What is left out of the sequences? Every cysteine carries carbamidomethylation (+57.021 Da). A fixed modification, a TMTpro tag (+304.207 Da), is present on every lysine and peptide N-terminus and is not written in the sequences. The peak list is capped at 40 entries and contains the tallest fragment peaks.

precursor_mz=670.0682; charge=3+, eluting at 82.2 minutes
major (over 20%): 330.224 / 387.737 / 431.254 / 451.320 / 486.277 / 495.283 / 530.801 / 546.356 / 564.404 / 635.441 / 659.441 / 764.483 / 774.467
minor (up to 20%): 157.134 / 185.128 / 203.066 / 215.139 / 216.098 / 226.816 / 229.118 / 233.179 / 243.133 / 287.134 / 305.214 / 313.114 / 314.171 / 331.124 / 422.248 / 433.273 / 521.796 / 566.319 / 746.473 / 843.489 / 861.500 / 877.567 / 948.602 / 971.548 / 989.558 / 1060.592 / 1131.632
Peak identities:
- 451.320: y1
- 564.404: y2
- 635.441: y3
- 764.483: y4
- 877.567: y5
- 948.602: y6
- 433.273: b2
- 546.356: b3
- 659.441: b4
- 774.467: b5
- 861.500: b6
- 989.558: b7
- 1060.592: b8
- 1131.632: b9
- 746.473: y4-H2O
- 843.489: b6-H2O
- 971.548: b7-H2O
- 157.134: internal-AL-CO
- 185.128: internal-AL
- 203.066: internal-DS
- 215.139: internal-IE-CO
- 216.098: internal-SQ
- 229.118: internal-ID
- 243.133: internal-IE
- 287.134: internal-SQA
- 313.114: internal-DSQ-H2O
- 314.171: internal-AIE
- 331.124: internal-DSQ
- 305.214: cleaved tag
Plausible peptides:
1. GALIDSQAAIEALK (99%)
PTMs: only the fixed ones
Chemical formula: C77[13C]14H156N18[15N]4O27
Error: -1.7 ppm
Matched intensity: 71%
Backbone bonds with an ion: 12 of 13
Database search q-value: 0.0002
Neutral mass: 2007.183 Da

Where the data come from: Proteolysis was carried out with trypsin. What were the spectra measured on? Orbitrap Fusion Lumos.